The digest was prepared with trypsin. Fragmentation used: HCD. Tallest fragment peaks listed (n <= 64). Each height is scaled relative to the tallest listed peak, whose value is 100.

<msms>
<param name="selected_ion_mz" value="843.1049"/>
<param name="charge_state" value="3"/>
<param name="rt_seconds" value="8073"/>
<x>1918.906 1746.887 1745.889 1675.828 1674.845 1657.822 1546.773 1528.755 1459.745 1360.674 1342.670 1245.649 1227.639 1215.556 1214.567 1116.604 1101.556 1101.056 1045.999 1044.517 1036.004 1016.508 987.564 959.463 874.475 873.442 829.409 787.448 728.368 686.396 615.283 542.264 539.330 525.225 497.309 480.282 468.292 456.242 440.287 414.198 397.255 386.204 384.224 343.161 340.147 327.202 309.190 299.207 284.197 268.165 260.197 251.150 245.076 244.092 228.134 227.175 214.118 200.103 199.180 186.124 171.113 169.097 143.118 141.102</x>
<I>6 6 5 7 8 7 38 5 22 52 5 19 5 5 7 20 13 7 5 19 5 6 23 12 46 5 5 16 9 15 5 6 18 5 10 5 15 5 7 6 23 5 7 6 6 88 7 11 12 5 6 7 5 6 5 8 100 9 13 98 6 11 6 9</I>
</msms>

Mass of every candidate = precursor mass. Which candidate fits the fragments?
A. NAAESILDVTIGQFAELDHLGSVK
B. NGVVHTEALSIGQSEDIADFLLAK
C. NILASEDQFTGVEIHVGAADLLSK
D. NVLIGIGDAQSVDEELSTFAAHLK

NVLIGIGDAQSVDEELSTFAAHLK, candidate D. Counting the matched b and y ions gives 1 for A, 0 for B, 1 for C and 22 for D.

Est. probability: 0.99
Peaks accounted for:
214.12 → b2
186.12 → a2
327.20 → b3
1360.67 → y12
874.48 → y8
1546.77 → y14
397.26 → y3
987.56 → y9
1459.75 → y13
1116.60 → y10
1245.65 → y11
1044.52 → y20++
539.33 → y5
787.45 → y7
468.29 → y4
686.40 → y6
1101.56 → y21++ isotope
199.18 → int LI-CO
284.20 → int LIG
959.46 → y18++
299.21 → a3
497.31 → b5
200.10 → int AQ
227.18 → int LI
1674.85 → y15
440.29 → b4
251.15 → int HL
309.19 → b3-H2O
1101.06 → y21++
343.16 → int GIGD
171.11 → int IG
143.12 → int IG-CO
260.20 → y2
244.09 → int GDA
873.44 → y16++
1528.76 → y14-H2O
1342.67 → y12-H2O
245.08 → int DE
228.13 → int GIG
1036.00 → y20-NH3++
480.28 → b5-NH3
386.20 → int AQSV
1227.64 → y11-H2O
829.41 → y15-NH3++